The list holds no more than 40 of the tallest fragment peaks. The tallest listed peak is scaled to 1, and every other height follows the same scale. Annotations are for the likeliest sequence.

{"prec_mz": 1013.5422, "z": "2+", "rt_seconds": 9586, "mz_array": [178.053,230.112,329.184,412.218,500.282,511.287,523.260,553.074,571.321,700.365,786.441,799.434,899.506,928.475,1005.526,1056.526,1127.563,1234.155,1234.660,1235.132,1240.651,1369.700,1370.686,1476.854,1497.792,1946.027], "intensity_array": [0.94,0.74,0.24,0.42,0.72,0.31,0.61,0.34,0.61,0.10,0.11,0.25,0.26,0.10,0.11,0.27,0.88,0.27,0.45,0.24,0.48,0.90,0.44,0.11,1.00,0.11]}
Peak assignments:
- 1497.792: y_13
- 1369.700: y_12
- 1127.563: y_10
- 230.112: b_2
- 500.282: y_4
- 571.321: y_5
- 1240.651: y_11
- 412.218: b_4-18
- 511.287: b_5-18
- 1056.526: y_9
- 899.506: b_8
- 799.434: y_7
- 329.184: b_3
- 786.441: b_7
- 928.475: y_8
- 700.365: y_6
Hits:
1. TQVTVKELAQEVEAPVER | 0.99
Modifications: none | Formula: C87H148N24O31 | Precursor error: -2.2 ppm | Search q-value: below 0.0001 | From protein: Translation initiation factor IF-2 (infB, Q88DV7) | Location: 2-19 | Species: Pseudomonas putida

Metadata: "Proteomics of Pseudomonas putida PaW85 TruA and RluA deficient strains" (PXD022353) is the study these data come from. The sample comes from Pseudomonas putida KT2440. Proteolysis was carried out with trypsin. Mass spectrometer used: LTQ Orbitrap XL.